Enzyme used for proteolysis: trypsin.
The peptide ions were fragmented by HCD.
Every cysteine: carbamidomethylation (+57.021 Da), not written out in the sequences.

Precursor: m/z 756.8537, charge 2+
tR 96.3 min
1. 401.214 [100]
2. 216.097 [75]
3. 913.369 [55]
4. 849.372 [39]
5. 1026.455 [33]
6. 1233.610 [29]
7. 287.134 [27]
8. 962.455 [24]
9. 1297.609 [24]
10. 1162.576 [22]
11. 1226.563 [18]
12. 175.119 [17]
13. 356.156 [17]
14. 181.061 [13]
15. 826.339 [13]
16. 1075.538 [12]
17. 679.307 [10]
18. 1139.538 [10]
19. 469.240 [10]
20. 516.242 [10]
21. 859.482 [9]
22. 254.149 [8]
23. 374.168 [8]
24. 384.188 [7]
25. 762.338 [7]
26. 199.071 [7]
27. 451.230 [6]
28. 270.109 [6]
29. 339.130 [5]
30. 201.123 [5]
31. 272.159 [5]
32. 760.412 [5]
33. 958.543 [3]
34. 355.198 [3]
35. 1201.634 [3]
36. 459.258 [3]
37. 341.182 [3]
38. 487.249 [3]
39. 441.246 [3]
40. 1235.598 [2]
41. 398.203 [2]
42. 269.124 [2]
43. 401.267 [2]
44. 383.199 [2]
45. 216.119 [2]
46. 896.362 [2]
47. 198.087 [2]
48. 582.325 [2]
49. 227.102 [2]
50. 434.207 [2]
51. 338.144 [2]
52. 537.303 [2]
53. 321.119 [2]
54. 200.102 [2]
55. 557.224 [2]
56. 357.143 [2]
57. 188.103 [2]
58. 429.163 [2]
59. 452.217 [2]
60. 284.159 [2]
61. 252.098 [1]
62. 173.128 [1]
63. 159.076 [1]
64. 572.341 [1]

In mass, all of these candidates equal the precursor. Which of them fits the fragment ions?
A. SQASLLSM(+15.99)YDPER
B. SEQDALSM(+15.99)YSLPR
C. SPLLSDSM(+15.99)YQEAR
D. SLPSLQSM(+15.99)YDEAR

Answer: A

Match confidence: confident
Fragment annotation: 159.076: int AS; 173.128: int SL-CO; 175.119: y1; 188.103: a2; 198.087: b2-H2O; 199.071: b2-NH3; 200.102: int QA; 201.123: int SL; 216.097: b2; 227.102: int PE; 254.149: int ASL-H2O; 269.124: b3-H2O; 270.109: b3-NH3; 272.159: int ASL; 287.134: b3; 356.156: b4-H2O; 357.143: b4-NH3; 374.168: b4; 383.199: y3-H2O; 384.188: y3-NH3; 401.214: y3; 459.258: a5; 469.240: b5-H2O; 487.249: b5; 516.242: y4; 582.325: b6-H2O; 679.307: y5; 762.338: y6-CH4SO; 826.339: y6; 849.372: y7-CH4SO; 913.369: y7; 962.455: y8-CH4SO; 1026.455: y8; 1075.538: y9-CH4SO; 1139.538: y9; 1162.576: y10-CH4SO; 1226.563: y10; 1233.610: y11-CH4SO; 1297.609: y11